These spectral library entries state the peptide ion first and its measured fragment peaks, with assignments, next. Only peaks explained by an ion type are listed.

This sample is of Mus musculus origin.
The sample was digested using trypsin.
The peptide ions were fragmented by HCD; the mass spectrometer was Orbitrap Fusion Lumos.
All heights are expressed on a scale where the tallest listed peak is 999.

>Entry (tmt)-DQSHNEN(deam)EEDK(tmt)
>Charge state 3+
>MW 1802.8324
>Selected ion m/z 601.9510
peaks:
230.170(423) tag ion
340.172(152) b4-H2O^2+
345.197(313) b1
349.176(270) b4^2+
376.276(874) y1
406.198(814) b5^2+
470.721(238) b6^2+
491.303(510) y2
519.720(294) b7-NH3^2+
528.234(621) b7^2+
532.293(258) a3
542.277(278) b3-H2O
560.288(999) b3
592.756(218) b8^2+
620.345(473) y3
697.347(423) b4
731.375(169) y4-H2O
749.387(501) y4
864.417(597) y5
993.456(220) y6
1107.502(216) y7
Posterior probability: 99%

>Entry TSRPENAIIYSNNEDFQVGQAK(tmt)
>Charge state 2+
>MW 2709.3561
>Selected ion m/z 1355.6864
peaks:
227.102(68) int PE
230.170(685) tag ion
341.146(124) int PEN
345.188(228) b3
376.276(629) y1
412.183(203) int PENA
447.313(552) y2
525.267(141) int PENAI
543.288(116) a5
557.361(55) y3-H2O
558.345(79) y3-NH3
571.284(195) b5
575.372(228) y3
632.393(999) y4
685.326(77) b6
728.369(162) a7
731.462(589) y5
739.338(145) b7-NH3
756.365(137) b7
841.454(133) a8
842.495(87) y6-NH3
852.422(81) b8-NH3
859.521(169) y6
869.447(294) b8
954.537(288) a9
982.533(378) b9
1006.589(665) y7
1117.600(185) a10
1121.617(184) y8
1145.595(248) b10
1318.672(58) a12
1346.679(323) b12
1364.695(100) y10
1432.723(60) a13
1460.712(56) b13
1478.743(60) y11
1548.755(77) y12-NH3
1561.760(110) a14
1565.779(215) y12
1589.753(177) b14
1686.777(72) b15-H2O
1704.783(989) b15
1728.841(222) y13
1841.923(83) y14
1851.849(96) b16
1951.913(132) a17
1979.908(90) b17
Posterior probability: 99%